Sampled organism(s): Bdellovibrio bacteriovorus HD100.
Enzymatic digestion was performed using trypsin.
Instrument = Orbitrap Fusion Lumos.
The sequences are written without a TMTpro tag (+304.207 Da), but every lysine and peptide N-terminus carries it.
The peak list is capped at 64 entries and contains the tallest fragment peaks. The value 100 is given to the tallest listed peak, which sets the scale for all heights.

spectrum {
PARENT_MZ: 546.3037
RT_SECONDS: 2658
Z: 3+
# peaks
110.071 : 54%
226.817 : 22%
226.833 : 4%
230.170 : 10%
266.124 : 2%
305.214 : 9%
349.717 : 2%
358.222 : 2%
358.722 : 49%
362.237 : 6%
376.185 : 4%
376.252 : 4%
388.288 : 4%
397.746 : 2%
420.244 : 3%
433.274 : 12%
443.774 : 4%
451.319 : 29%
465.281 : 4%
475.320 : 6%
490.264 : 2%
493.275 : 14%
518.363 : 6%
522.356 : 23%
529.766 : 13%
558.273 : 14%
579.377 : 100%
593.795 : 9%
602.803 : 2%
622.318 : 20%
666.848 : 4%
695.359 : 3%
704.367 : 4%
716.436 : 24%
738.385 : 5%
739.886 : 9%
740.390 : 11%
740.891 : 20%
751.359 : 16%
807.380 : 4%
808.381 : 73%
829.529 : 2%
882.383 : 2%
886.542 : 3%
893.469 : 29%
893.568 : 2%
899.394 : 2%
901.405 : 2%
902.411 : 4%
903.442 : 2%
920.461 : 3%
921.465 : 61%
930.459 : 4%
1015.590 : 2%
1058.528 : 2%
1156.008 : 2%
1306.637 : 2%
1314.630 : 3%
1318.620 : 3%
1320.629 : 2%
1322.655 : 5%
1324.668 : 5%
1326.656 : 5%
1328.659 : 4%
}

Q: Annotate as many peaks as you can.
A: 451.319 [y1], 522.356 [y2], 579.377 [y3], 716.436 [y4], 358.722 [y4²⁺], 886.542 [y6], 443.774 [y6²⁺], 1015.590 [y7], 362.237 [b1], 493.275 [b2], 622.318 [b3], 751.359 [b4], 808.381 [b5], 921.465 [b6], 1058.528 [b7], 529.766 [b7²⁺], 558.273 [b8²⁺], 593.795 [b9²⁺], 465.281 [a2], 893.469 [a6], 266.124 [internal HGA], 110.071 [immonium H], 305.214 [tag ion]

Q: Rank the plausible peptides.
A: GMEEGLHGAK
Confidence in the match: secure

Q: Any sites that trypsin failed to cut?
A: There are none.

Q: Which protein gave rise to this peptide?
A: DNA polymerase III subunit delta (Bd1464, Q6MN02), residues 261 to 270.